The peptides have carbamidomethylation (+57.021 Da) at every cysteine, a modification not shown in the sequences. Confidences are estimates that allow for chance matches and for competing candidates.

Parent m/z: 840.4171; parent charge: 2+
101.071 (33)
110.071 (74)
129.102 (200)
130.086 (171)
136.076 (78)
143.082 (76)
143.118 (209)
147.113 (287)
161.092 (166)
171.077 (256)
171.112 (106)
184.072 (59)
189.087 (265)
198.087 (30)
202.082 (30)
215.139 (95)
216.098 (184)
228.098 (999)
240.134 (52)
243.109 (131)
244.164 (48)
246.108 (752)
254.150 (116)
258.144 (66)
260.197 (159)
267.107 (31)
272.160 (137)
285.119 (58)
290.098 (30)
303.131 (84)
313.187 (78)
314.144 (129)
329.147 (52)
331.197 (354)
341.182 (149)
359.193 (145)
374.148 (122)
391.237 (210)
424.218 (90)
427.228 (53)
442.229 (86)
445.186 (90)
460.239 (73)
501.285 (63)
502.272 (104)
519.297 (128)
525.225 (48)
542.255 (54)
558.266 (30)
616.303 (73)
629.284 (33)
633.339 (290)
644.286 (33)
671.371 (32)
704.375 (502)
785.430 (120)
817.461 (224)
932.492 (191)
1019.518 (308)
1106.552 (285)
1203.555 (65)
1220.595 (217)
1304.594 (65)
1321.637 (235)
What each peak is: b3-H2O (228.098), b3 (246.108), y6 (704.375), a4 (331.197), y9 (1019.518), y5 (633.339), y1 (147.113), y10 (1106.552), b2 (189.087), b2-H2O (171.077), y12 (1321.637), y7 (817.461), y11 (1220.595), y3 (391.237), int. GL-CO (143.118), y1-H2O (129.102), y8 (932.492), int. TN (216.098), y1-NH3 (130.086), a2 (161.092), y2 (260.197), b4-H2O (341.182), b4 (359.193), int. GLT (272.160), int. NQ (243.109), int. ANQ (314.144), y4 (519.297), int. NQM (374.148), int. GLT-H2O (254.150), int. GL (171.112), y4-NH3 (502.272), int. LT (215.139), int. ANQM (445.186), b5-H2O (442.229), int. TNS (303.131), b5 (460.239), int. SGL (258.144), y4-H2O (501.285), int. NS-H2O (184.072), int. TNS-H2O (285.119), int. IANQ (427.228), int. SGL-H2O (240.134), immonium Q (101.071), b7-NH3 (644.286), int. SSD (290.098), int. NS (202.082), int. TN-H2O (198.087)
Candidate: TSGLTNSSDIANQMIK, 0.99
Modified residues: none; Error: +0.0 ppm; Cleavages seen: 14 of 15; From protein: ribose-phosphate diphosphokinase (NCU01786, Q1K4Q8); Position in protein: 145-160; Species: Neurospora crassa; Stretches of unproven order: T1-S2

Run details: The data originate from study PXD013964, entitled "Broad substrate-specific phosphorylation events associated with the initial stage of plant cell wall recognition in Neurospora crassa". The sample analysed here came from Neurospora crassa. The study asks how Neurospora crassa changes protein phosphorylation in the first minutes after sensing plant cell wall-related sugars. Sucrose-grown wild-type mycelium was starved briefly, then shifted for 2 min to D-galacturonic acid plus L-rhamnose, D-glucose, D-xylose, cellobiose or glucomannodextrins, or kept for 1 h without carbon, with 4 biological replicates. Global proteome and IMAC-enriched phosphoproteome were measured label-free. Digestion was done with trypsin. Acquired on Q Exactive.